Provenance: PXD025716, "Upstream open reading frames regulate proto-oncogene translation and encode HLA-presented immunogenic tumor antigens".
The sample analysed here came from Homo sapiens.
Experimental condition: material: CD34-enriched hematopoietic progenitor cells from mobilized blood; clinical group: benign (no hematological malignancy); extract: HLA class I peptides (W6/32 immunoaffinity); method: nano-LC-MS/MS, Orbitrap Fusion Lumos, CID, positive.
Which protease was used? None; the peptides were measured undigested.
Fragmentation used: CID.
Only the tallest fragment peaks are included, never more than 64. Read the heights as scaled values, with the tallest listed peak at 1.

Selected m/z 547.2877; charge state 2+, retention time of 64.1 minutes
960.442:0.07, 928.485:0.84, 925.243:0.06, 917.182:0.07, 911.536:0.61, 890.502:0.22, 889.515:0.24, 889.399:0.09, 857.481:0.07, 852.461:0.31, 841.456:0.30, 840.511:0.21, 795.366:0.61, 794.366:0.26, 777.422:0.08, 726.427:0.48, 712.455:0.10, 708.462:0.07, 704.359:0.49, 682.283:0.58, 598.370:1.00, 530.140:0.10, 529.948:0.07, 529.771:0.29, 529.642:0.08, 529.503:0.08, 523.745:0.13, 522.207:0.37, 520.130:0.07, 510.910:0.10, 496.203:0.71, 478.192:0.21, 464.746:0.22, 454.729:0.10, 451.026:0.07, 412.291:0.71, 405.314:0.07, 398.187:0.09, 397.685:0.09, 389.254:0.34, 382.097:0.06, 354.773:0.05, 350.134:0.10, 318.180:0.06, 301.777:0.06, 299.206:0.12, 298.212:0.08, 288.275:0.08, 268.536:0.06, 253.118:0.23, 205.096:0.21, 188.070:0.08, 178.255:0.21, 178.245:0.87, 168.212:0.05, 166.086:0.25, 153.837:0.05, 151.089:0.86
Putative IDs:
1. KAVLWQDSF (99%)
Formula: C52H76N12O14
Theoretical neutral mass: 1092.5604 Da
Precursor mass error: +0.4 ppm
Bond coverage: 6 of 8
Protein match: Pumilio homolog 1 (PUM1, Q14671)
Residues: 10-18
Protein's organism: Homo sapiens
Measured neutral mass: 1092.561 Da
Residues whose order the peaks leave open: K1-V3
Identified fragments:
y_1: 166.086
y_2: 253.118
y_4: 496.203
y_5: 682.283
y_6: 795.366
b_3: 299.206
b_4: 412.291
b_5: 598.370
b_6: 726.427
b_7: 841.456
b_8: 928.485
b_8^2: 464.746
y_3-H2O: 350.134
y_4-H2O: 478.192